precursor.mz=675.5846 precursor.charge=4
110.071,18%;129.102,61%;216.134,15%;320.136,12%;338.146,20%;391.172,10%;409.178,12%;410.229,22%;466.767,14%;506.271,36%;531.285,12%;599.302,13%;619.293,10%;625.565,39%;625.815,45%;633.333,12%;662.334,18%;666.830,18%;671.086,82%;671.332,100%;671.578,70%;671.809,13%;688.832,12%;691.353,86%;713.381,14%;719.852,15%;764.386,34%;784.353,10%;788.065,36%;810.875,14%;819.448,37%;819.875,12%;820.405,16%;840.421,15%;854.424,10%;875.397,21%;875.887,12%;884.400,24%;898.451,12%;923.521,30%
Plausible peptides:
1. EAHAPRDKDAAVDFDEIKGQPYAR (99%)
Elemental formula: C117H179N35O39
Theoretical neutral mass: 2698.3099 Da
Share of listed intensity explained: 75%
Precursor neutral mass: 2698.309 Da
Labelled peaks: H immonium = 110.07, b3-H2O = 320.14, b3 = 338.15, b4-H2O = 391.17, b4 = 409.18, y7²⁺ = 410.23, y8²⁺ = 466.77, y4 = 506.27, y9²⁺ = 531.29, y22⁴⁺ = 625.57, y22⁴⁺ isotope = 625.82, b6 = 662.33, precursor-H2O⁴⁺ = 671.09, precursor-NH3⁴⁺ = 671.33, precursor-NH3⁴⁺ isotope = 671.58, b13²⁺ = 688.83, y6 = 691.35, y12²⁺ = 719.85, y21³⁺ = 788.07, b15-H2O²⁺ = 810.88, y7 = 819.45, b15²⁺ = 819.88, y15²⁺ = 840.42, b16-H2O²⁺ = 875.40, b16-NH3²⁺ = 875.89, b16²⁺ = 884.40

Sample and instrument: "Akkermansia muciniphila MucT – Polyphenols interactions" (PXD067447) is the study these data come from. organism=Akkermansia muciniphila ATCC BAA-835. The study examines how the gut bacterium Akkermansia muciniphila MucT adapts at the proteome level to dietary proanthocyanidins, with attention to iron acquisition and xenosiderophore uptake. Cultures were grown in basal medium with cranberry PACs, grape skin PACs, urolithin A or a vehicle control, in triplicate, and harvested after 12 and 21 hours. Cell pellets lysed by sonication in Tris buffer, proteins reduced, alkylated and trypsin digested; peptides analysed by nanoLC-MS/MS on an nLC1000 with an Orbitrap Exploris 480. The sample: strain: MucT (ATCC BAA-835); material: cells; medium: basal medium; treatment: vehicle control; time: 12 h. Digested with trypsin. Fragmentation: HCD; instrument: Orbitrap Exploris 480.